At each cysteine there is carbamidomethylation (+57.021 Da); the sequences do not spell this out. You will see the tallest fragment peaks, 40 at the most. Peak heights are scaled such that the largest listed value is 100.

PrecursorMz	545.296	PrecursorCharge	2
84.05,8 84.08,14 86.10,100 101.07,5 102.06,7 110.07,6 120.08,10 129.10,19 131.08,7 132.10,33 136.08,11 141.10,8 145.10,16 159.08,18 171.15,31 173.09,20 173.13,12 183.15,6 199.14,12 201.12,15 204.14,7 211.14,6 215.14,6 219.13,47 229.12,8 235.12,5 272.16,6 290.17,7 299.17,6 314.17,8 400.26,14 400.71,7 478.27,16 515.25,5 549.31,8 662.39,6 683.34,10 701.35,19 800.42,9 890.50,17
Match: TAITDAAGVASL
Confidence: 90%
Mods: none
Chemical formula: C46H80N12O18
Calculated monoisotopic mass: 1088.5714 Da
Intensity explained: 55%
Cleavages seen: 5 of 11
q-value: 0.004
Residues whose order the peaks leave open: T1-A2, I3-G8
Labelled peaks:
86.10: imm(L/I)
131.08: int. AS-CO
132.10: y_1
145.10: a_2
159.08: int. AS
173.09: b_2
201.12: y_2-H2O
215.14: int. IT
219.13: y_2
272.16: y_3-H2O
290.17: y_3
299.17: int. AAGV
683.34: b_8-H2O
701.35: b_8
800.42: b_9

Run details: Proteins were cut into peptides with trypsin. MS/MS on Q Exactive, fragmentation by HCD.